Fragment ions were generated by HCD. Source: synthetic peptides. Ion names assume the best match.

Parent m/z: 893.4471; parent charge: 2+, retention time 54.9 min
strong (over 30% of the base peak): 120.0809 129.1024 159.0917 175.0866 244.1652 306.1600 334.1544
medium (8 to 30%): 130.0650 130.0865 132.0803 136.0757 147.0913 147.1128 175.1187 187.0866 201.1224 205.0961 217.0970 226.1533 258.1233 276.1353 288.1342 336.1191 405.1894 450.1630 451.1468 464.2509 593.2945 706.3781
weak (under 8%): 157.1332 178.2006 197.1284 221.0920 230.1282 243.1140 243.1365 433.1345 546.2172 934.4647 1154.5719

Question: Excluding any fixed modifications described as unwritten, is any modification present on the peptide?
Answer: No reportable modification.

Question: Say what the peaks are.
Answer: 147.1128 -> y_1, 244.1652 -> y_2, 464.2509 -> y_4, 593.2945 -> y_5, 706.3781 -> y_6, 1154.5719 -> y_10, 334.1544 -> b_2, 405.1894 -> b_3, 129.1024 -> y_1-H2O, 130.0865 -> y_1-NH3, 226.1533 -> y_2-H2O, 306.1600 -> a_2, 221.0920 -> int(GY), 230.1282 -> int(WA-CO), 258.1233 -> int(WA), 336.1191 -> int(GYD), 450.1630 -> int(NGYD), 120.0809 -> immonium F, 136.0757 -> immonium Y, 159.0917 -> immonium W

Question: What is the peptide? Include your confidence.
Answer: FWALNGYDILEGYPK
Estimated probability: 0.99

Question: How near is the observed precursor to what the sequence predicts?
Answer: The m/z calculates to 893.4460, so the error is +1.3 ppm.